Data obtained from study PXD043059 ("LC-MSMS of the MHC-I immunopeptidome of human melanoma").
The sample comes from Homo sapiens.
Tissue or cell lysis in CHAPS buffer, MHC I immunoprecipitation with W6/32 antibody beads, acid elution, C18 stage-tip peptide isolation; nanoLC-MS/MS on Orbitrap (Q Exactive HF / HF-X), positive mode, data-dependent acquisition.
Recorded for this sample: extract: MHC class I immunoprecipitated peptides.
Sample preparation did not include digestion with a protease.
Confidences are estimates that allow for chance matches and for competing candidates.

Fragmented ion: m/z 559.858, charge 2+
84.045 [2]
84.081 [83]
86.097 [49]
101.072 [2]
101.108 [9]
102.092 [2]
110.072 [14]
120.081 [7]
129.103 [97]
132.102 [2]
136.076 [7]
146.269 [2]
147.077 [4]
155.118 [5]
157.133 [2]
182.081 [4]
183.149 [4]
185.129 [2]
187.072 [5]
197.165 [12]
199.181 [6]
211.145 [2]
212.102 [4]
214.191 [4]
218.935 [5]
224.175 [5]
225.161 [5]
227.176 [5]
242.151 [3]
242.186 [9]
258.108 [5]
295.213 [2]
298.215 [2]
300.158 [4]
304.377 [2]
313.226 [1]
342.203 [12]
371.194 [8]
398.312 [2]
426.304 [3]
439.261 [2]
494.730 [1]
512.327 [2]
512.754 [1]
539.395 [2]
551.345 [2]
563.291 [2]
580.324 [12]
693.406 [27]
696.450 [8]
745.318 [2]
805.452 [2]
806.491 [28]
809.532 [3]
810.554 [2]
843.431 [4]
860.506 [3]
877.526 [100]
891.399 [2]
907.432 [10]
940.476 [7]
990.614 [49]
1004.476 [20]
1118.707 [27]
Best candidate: KLALINRKY
Estimated confidence: 99%
Formula: C52H91N15O12
Calculated monoisotopic mass: 1117.6972 Da
Intensity explained: 64%
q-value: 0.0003
Protein: Coatomer subunit alpha (COPA, P53621)
Stretches of unproven order: N6-R7
Fragment matches: y1 at 182.081, y4 at 580.324, y5 at 693.406, y6 at 806.491, y7 at 877.526, y7^2 at 439.261, y8 at 990.614, b2 at 242.186, b3 at 313.226, b4 at 426.304, b5 at 539.395, b7 at 809.532, y4-17 at 563.291, y7-17 at 860.506, b2-18 at 224.175, b2-17 at 225.161, b3-18 at 295.213, a1 at 101.108, a2 at 214.191, a4 at 398.312, precursor-17^2 at 551.345, precursor at 1118.707, int(LA-28) at 157.133, int(LA) at 185.129, int(LI-28) at 199.181, int(LI) at 227.176, int(LAL) at 298.215, int(INRK) at 512.327, imm K-17 at 84.081, imm L/I at 86.097, imm Y at 136.076